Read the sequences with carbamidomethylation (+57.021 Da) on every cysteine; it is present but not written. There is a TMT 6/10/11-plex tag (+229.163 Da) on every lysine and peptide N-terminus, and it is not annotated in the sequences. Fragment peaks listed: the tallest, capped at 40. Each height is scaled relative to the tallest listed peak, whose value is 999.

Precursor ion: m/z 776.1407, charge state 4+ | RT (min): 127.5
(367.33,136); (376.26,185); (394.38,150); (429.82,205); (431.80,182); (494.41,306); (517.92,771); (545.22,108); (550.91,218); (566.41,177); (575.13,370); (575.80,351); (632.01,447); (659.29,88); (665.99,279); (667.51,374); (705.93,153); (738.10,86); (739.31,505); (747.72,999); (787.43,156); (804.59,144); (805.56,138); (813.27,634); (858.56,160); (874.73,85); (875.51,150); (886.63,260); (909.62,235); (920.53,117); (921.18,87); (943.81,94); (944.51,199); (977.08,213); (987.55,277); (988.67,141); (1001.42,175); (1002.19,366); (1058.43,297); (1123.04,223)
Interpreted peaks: {"367.33": "y2++", "376.26": "y1", "431.80": "y3++", "494.41": "b7++", "517.92": "y5++", "545.22": "b3", "632.01": "y7++", "659.29": "b4", "665.99": "b10++", "667.51": "y8++", "705.93": "y14+++", "739.31": "b11++", "747.72": "y9++", "787.43": "b5", "813.27": "y10++", "858.56": "b6", "886.63": "y11++", "920.53": "b14++", "977.08": "b15++", "987.55": "b7", "988.67": "b7 13C", "1001.42": "y13++", "1058.43": "y14++", "1123.04": "y15++"}
Sequence: SVENQAELDDFMCALDGDEKK (prob. 99%)
Mods: only the fixed ones
Theoretical neutral mass: 3100.5302 Da
Bond coverage: 16 of 20
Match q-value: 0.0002
Protein: phosphopyruvate hydratase (PAPYR_1396, A0SNX4)
Organism: Paratrimastix pyriformis
Neutral mass: 3100.534 Da
Order not fixed by the main ion series: S1-E3, G17-D18

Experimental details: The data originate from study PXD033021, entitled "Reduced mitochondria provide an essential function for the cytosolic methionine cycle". Biological source: Paratrimastix pyriformis. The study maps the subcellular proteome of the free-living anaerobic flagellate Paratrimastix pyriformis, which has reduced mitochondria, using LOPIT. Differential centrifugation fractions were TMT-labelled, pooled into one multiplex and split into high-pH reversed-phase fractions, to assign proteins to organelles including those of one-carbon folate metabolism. Protein digestion was performed with trypsin. The instrument in this experiment was Orbitrap Fusion; ions were fragmented by CID. Low-resolution MS/MS; allow 0.5 m/z on fragment masses.